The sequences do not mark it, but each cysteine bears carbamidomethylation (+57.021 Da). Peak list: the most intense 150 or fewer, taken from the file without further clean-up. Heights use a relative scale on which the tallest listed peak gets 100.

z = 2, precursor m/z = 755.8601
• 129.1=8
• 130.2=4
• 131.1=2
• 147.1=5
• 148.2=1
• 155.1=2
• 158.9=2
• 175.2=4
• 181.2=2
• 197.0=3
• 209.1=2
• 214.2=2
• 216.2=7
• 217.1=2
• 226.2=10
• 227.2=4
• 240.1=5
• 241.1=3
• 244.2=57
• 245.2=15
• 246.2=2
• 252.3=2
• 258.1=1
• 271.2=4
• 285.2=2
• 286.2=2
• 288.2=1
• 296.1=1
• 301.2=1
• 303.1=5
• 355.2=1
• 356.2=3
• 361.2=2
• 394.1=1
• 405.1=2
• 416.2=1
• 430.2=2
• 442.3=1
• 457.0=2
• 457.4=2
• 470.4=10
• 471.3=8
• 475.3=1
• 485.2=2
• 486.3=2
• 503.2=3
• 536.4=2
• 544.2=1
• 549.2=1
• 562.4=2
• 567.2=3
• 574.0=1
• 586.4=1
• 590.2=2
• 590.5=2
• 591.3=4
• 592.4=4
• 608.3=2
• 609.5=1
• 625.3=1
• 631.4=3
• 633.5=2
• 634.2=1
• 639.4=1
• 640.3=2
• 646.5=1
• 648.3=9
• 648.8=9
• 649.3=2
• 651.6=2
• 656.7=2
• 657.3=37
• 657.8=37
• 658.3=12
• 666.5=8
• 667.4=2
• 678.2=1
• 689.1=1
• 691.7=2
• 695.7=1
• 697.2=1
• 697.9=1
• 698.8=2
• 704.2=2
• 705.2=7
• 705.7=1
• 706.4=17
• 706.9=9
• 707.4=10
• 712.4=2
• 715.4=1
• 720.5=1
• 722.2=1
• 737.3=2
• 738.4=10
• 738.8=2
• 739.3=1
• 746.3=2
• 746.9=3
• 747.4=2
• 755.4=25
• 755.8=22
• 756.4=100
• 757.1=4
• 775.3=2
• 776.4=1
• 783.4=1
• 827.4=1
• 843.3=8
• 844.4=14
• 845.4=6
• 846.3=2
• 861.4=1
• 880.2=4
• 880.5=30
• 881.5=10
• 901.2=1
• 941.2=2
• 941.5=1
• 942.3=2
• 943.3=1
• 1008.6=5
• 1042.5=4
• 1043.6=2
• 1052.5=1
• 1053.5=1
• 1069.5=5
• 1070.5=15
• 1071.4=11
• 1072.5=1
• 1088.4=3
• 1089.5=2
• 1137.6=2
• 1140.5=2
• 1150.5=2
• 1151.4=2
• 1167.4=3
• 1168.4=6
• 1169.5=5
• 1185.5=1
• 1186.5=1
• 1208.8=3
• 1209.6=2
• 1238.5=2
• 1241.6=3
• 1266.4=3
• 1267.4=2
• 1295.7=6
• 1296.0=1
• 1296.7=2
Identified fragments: 175.2 is y1 +R, 567.2 is y4 +YTQ, 783.4 is y6 +SE, 880.5 is y7 +P, 1008.6 is y8 +K, 1137.6 is y9 +E, 1295.7 is y11 +SA, 648.8 is y11 2+, 216.2 is b2 +SQ, 503.2 is b5 +SAE, 631.4 is b6 +K, 356.2 is b4-H2O, 485.2 is b5-H2O, 486.3 is b5-NH3, 475.3 is a5, 881.5 is y7 M+1
Peptide candidates: {"SQSAEKPSEYTQR": "90%"}
Modifications: none | Formula: C62H99N19O25 | Monoisotopic mass: 1509.7059 Da | Mass error: -0.2 ppm | Matched intensity: 12% | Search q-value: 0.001 | Measured neutral mass: 1509.706 Da | Residues whose order the peaks leave open: S1-Q2, S3-A4, S8-E9, Y10-Q12

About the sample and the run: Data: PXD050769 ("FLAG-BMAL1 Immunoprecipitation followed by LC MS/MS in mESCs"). In terms of species, the sample is from Mus musculus. Sample conditions: strain: embryonic stem cells; material: nuclear extract; genotype: FLAG-BMAL1 expressing; treatment: anti-FLAG immunoprecipitation; extract: anti-FLAG pull-down, on-bead tryptic digest. Protease: trypsin. Instrument and fragmentation method: LTQ Orbitrap, HCD. The fragment scans are low resolution (about ±0.5 m/z).